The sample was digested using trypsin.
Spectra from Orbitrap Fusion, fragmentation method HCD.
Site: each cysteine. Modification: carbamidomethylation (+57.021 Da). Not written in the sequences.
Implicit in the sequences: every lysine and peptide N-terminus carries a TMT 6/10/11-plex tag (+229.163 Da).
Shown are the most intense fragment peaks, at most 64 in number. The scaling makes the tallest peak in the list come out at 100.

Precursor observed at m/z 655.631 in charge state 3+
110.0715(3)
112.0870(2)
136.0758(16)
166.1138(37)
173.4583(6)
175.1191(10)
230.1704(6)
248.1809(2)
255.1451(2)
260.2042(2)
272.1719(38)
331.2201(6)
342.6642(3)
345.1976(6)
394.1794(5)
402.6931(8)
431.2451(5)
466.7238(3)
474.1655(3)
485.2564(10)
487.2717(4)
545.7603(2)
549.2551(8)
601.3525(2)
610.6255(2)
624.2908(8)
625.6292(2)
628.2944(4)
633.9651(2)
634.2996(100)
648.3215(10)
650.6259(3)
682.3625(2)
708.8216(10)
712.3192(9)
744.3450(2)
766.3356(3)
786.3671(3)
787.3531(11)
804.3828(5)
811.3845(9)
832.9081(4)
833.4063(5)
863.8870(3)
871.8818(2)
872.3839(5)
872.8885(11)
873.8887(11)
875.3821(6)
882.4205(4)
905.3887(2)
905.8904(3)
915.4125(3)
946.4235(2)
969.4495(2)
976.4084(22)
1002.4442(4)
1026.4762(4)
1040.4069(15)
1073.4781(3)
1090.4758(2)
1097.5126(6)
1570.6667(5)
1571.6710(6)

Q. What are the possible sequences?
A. GM[Oxidation]DYYASGAPCTDRR
Reliability: 99%
Other contenders: none close

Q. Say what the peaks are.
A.
- 112.0870: imm(R-NH3)
- 136.0758: imm(Y)
- 166.1138: y2++
- 175.1191: y1
- 230.1704: tag ion
- 331.2201: y2
- 394.1794: y6-NH3++
- 402.6931: y6++
- 466.7238: y8++
- 474.1655: internal PCTD
- 485.2564: b3-CH4SO
- 545.7603: y10++
- 549.2551: b3
- 634.2996: p-CH4SO+++
- 648.3215: b4-CH4SO
- 708.8216: y12++
- 712.3192: b4
- 766.3356: y13++
- 786.3671: y6-H2O
- 787.3531: y6-NH3
- 804.3828: y6
- 811.3845: b5-CH4SO
- 875.3821: b5
- 882.4205: b6-CH4SO
- 915.4125: y8-NH3
- 946.4235: b6
- 969.4495: b7-CH4SO
- 1002.4442: y9-NH3
- 1026.4762: b8-CH4SO
- 1073.4781: y10-NH3
- 1090.4758: b8
- 1097.5126: b9-CH4SO
- 1570.6667: b13-CH4SO
- 1571.6710: b13-CH4SO isotope

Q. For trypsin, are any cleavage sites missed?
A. missed=1; after R14.